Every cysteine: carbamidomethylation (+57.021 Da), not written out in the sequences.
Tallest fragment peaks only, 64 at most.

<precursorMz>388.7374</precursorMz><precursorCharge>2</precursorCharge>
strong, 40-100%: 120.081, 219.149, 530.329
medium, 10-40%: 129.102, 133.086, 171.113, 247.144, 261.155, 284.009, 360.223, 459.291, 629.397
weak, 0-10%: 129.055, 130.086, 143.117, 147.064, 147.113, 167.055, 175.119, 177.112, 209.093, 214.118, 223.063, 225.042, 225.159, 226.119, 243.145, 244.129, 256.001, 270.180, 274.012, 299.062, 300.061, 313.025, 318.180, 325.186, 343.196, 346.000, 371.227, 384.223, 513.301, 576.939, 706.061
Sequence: FVAVVNK
Certainty: very strong
Runners-up: none in contention
Precursor mass error: +1.3 ppm | Share of listed intensity explained: 85% | Bond coverage: 6 of 6 | Source protein: Dipeptidyl peptidase 3 (DPP3, Q9NY33) | Protein positions: 331-337 | Taxon: Homo sapiens | Precursor neutral mass: 775.460 Da | Order not shown by the fragments: none
Labelled peaks: 147.113 y1, 261.155 y2, 360.223 y3, 459.291 y4, 530.329 y5, 629.397 y6, 247.144 b2, 318.180 b3, 129.102 y1-H2O, 130.086 y1-NH3, 243.145 y2-H2O, 244.129 y2-NH3, 343.196 y3-NH3, 513.301 y5-NH3, 219.149 a2, 143.117 internal VA-CO, 171.113 internal VA, 214.118 internal VN, 270.180 internal VAV, 384.223 internal AVVN, 120.081 imm(F)

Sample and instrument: Derived from Homo sapiens. Fragmented using HCD.